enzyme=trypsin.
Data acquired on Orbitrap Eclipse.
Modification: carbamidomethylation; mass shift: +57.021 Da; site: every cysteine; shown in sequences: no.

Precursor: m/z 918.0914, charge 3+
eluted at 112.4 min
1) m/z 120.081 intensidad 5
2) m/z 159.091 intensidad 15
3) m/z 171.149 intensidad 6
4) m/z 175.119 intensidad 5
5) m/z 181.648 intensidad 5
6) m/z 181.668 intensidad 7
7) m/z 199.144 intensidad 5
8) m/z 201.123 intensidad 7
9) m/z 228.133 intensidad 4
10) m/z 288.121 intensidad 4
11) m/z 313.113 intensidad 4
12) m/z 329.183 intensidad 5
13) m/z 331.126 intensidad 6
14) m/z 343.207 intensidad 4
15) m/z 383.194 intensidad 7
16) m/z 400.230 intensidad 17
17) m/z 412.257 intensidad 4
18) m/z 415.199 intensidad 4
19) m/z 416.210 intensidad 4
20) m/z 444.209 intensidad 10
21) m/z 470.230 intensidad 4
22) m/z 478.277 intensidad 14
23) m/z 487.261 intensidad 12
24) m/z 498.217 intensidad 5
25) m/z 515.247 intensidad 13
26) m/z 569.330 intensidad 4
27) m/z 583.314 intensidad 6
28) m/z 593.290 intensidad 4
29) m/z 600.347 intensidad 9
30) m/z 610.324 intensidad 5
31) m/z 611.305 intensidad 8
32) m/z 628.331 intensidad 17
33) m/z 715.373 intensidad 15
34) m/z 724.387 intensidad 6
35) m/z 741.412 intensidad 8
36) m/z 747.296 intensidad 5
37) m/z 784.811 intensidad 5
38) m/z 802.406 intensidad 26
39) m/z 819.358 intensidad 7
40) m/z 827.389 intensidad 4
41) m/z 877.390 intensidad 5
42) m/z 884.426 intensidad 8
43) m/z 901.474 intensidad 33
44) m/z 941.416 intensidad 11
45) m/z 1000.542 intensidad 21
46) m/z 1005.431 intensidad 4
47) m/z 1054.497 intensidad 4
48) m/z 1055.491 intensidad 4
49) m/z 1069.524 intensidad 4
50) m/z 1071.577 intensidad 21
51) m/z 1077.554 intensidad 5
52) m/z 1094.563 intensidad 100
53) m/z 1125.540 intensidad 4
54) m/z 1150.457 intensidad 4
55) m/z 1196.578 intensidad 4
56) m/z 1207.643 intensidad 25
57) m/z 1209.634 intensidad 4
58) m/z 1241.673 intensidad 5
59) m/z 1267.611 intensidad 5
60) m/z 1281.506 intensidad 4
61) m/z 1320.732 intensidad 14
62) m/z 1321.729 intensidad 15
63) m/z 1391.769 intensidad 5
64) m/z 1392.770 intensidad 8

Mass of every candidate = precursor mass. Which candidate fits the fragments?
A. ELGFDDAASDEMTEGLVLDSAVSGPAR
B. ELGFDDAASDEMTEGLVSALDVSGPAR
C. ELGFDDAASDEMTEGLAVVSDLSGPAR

Option C, ELGFDDAASDEMTEGLAVVSDLSGPAR. Count of matched b and y ions: 10 for A, 9 for B and 14 for C.

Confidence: very strong, 99%
What each peak is: y(9) = 901.474, y(8) = 802.406, y(11) = 1071.577, y(10) = 1000.542, y(4) = 400.230, y(7) = 715.373, y(5) = 487.261, y(6) = 600.347, b(8) = 819.358, y(6)-NH3 = 583.314, y(13) = 1241.673, imm F = 120.081, y(1) = 175.119, internal TEG = 288.121, b(12) = 1281.506, b(11) = 1150.457, y(3) = 343.207, y(5)-NH3 = 470.230
Further peaks fit a co-eluting peptide: DTNLALLPIGYADGVFR (2+, m/z 917.99): b(3) = 331.126, b(4) = 444.209, y(4) = 478.277, b(5) = 515.247, b(6) = 628.331, b(7) = 741.412, y(8) = 884.426, y(10) = 1094.563, y(11) = 1207.643, y(12) = 1320.732, y(13) = 1391.769